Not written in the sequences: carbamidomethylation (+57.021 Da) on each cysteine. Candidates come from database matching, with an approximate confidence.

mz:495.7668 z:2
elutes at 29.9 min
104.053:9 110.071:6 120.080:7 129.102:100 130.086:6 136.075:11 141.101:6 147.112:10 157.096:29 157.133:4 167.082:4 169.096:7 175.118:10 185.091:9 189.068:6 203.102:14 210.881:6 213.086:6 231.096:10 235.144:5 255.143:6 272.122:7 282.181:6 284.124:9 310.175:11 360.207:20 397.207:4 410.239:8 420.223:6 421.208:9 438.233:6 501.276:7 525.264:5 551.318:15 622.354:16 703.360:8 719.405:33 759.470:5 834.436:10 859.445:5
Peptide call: GVDPALQYK
Confidence: high, 99%
PTMs: none
Molecular formula: C45H71N11O14
Matched intensity: 75%
Cleavages seen: 7 of 8
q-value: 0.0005
Interpreted peaks: 129.102: a2, 130.086: y1-NH3, 136.075: Y immonium, 141.101: internal PA-CO, 147.112: y1, 157.096: b2, 169.096: internal PA, 185.091: internal DP-CO, 213.086: internal DP, 272.122: b3, 282.181: internal PAL, 284.124: internal DPA, 310.175: y2, 360.207: y6(2+), 397.207: internal DPAL, 410.239: internal PALQ, 420.223: y3-H2O, 421.208: y3-NH3, 438.233: y3, 551.318: y4, 622.354: y5, 719.405: y6, 834.436: y7

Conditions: Protease for the digest: trypsin. The peptides were measured on Q Exactive HF-X.